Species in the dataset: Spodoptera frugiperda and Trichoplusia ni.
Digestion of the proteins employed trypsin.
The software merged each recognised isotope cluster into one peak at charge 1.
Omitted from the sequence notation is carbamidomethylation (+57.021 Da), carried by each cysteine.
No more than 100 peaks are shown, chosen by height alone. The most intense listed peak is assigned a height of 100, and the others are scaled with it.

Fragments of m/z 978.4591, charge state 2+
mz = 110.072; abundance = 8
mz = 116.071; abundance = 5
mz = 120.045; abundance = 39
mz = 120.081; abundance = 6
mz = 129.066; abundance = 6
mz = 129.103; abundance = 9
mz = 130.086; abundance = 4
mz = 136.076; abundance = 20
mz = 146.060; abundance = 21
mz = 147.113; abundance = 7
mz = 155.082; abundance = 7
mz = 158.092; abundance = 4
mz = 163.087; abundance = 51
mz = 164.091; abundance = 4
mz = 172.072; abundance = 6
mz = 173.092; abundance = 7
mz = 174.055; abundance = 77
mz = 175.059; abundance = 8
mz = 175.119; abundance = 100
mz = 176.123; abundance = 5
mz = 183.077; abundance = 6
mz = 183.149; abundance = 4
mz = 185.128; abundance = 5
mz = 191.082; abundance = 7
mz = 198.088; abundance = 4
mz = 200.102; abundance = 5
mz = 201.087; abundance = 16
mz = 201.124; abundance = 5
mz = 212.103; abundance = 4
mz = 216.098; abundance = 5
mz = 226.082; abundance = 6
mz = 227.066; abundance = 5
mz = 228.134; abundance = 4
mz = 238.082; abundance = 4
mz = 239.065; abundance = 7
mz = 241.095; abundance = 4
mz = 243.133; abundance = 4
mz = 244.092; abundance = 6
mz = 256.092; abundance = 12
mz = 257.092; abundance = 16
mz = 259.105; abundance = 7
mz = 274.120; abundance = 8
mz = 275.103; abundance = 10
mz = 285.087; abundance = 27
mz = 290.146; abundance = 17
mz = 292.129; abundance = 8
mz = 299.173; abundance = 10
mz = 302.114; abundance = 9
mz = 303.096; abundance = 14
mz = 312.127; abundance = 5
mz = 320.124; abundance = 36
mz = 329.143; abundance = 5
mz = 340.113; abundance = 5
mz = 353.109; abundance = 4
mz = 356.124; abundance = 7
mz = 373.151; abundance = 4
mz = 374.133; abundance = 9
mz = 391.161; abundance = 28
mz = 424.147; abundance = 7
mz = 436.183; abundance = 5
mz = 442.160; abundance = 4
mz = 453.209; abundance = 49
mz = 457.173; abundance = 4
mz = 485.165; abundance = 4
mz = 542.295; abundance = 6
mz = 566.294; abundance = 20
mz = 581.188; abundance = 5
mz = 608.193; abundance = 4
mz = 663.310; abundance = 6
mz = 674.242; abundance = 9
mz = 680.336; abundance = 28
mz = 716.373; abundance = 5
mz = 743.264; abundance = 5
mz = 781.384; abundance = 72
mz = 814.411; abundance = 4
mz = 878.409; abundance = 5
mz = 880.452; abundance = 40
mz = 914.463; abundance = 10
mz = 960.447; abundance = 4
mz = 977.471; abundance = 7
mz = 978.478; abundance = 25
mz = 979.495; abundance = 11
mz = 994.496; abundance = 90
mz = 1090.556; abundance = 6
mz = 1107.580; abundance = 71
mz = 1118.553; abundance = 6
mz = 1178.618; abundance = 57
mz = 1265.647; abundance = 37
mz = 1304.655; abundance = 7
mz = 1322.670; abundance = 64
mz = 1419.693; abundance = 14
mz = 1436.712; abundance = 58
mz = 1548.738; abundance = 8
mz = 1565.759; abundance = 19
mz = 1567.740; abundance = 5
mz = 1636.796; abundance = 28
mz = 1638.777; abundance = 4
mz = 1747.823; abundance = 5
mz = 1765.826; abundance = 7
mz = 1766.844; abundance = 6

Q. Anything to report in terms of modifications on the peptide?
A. Yes, list oxidation to kynurenine on W1.

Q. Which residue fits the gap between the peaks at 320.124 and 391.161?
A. The step is 71.037; alanine (A) has residue mass 71.037 and matches it.

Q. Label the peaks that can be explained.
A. 136.076 = Imm-Y | 158.092 = y1-NH3 | 163.087 = a1 | 164.091 = a1 M+1 | 172.072 = int. NG | 173.092 = int. EA-CO | 175.119 = y1 | 176.123 = y1 M+1 | 183.077 = int. EA-H2O | 185.128 = int. AL | 198.088 = int. TN-H2O | 201.087 = int. EA | 201.124 = int. VT | 216.098 = int. TN | 226.082 = int. EN-H2O | 228.134 = int. LN | 241.095 = int. NGS-H2O | 244.092 = int. EN | 259.105 = int. NGS | 290.146 = y2 | 292.129 = a2 | 299.173 = int. ALN | 302.114 = b2-H2O | 320.124 = b2 | 373.151 = b3-H2O | 391.161 = b3 | 436.183 = y3-NH3 | 453.209 = y3 | 566.294 = y4 | 663.310 = y5-NH3 | 674.242 = b6-NH3 | 680.336 = y5 | 781.384 = y6 | 880.452 = y7 | 994.496 = y8 | 1090.556 = y9-NH3 | 1107.580 = y9 | 1178.618 = y10 | 1265.647 = y11 | 1304.655 = y12-H2O | 1322.670 = y12 | 1419.693 = y13-NH3 | 1436.712 = y13 | 1548.738 = y14-NH3 | 1565.759 = y14 | 1636.796 = y15 | 1747.823 = y16-H2O | 1765.826 = y16 | 1766.844 = y16 M+1

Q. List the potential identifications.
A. W[Trp->Kynurenin]EAENGSALNVTNIYDR (probable, 90%)

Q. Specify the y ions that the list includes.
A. y1, y2, y3, y4, y5, y6, y7, y8, y9, y10, y11, y12, y13, y14, y15 and y16.

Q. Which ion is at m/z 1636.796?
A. m/z 1636.796 = y15; the last 15 residues (AENGSALNVTNIYDR), charge 1+.